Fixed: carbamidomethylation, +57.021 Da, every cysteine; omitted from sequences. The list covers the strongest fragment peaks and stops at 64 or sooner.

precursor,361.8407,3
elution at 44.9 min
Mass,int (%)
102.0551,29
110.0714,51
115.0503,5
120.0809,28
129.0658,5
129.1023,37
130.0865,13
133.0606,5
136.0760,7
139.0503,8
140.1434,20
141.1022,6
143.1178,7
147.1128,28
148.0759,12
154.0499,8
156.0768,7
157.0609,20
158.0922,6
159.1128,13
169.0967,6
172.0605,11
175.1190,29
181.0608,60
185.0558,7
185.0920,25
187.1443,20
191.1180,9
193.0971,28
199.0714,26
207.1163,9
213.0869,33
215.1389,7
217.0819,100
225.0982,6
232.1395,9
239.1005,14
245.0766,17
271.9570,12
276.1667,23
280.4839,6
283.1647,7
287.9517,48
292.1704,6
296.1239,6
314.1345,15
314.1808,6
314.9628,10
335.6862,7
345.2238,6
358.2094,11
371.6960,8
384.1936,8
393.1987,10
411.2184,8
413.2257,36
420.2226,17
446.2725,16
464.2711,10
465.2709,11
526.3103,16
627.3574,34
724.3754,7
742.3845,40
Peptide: DEPDTLHTR, very strong, 99%
Mods: none
Molecular formula: C44H70N14O18
Source protein: Desmocollin-1 (DSC1, Q08554)
Protein positions: 270-278
Precursor neutral mass: 1082.500 Da
Termini: one end was not made by the enzyme
Ions assigned: y1 175.1190, y2 276.1667, y3 413.2257, y3++ 207.1163, y4 526.3103, y5 627.3574, y5++ 314.1808, y6 742.3845, y6++ 371.6960, y7++ 420.2226, y7+++ 280.4839, b2 245.0766, y1-NH3 158.0922, y6-H2O 724.3754, y7-H2O++ 411.2184, a2 217.0819, a3 314.1345, Imm-E 102.0551, Imm-H 110.0714

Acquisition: Organism: Homo sapiens. Experimental condition: material: skin stratum corneum (tape strip); clinical group: actinic keratosis lesion. The peptides come from proteins digested with trypsin. Acquisition: HCD on Q Exactive.